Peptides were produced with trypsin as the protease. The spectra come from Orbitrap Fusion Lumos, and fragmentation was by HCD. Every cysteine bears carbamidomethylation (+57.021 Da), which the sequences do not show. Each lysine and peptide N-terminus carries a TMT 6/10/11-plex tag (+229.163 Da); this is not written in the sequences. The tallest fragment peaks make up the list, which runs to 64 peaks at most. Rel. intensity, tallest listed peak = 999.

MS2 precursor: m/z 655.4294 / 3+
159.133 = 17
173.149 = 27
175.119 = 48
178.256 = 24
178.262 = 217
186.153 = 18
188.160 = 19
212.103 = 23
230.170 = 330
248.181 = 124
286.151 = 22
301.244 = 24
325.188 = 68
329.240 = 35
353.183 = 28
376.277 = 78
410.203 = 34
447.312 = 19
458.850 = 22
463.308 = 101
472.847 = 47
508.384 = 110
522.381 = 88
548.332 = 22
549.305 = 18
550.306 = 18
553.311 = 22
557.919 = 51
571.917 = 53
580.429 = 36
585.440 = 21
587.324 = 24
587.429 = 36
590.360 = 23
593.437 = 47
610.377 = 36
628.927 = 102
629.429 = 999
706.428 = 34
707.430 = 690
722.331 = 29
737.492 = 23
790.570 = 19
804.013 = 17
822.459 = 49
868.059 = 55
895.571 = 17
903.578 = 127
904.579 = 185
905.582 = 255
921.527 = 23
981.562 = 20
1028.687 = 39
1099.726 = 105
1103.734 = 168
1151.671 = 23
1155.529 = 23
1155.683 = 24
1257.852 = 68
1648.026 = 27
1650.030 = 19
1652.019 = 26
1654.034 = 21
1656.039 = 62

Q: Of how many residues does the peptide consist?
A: Residues: 9.

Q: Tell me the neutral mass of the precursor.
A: Computed: 1963.266 Da. Method: (m/z − 1.00728) × 3.

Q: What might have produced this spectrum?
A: KKVVDPFSK
Reliability: 99%

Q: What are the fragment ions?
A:
* 230.170 = tag ion
* 376.277 = y1
* 463.308 = y2
* 472.847 = b2^2
* 522.381 = b3^2
* 571.917 = b4^2
* 587.429 = b1
* 610.377 = y3
* 629.429 = b5^2
* 707.430 = y4
* 822.459 = y5
* 921.527 = y6
* 1257.852 = b5

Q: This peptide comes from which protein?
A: Small ribosomal subunit protein eS1 (RPS3A, A0A8C2MDS0), residues 19 to 27; it is shared, with other genes numbering 2.

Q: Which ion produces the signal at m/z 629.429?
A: The signal at m/z 629.429 is annotated b5^2: the first 5 residues (KKVVD), charge 2+.

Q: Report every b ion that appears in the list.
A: b1, b2, b3, b4 and b5.